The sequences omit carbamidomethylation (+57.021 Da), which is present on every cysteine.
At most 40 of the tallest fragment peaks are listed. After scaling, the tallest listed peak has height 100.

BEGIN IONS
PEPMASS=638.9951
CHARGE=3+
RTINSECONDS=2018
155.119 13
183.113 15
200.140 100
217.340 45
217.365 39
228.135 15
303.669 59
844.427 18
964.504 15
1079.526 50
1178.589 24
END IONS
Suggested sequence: NIGIMAHVDAGKTTTTER
Conf.: 60%
Peak annotations: a2+ at 200.140; b2+ at 228.135; y16++ at 844.427; y9+ at 964.504; b11+ at 1079.526; y11+ at 1178.589

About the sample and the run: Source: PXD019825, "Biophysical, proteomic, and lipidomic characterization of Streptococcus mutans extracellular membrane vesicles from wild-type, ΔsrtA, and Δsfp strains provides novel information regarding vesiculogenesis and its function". The sample was sourced from Streptococcus mutans serotype C. The sample: material: cytoplasmic membrane; medium: Terleckyj defined medium; genotype: wild type. The sample was digested using trypsin. The spectra were recorded on Q Exactive HF.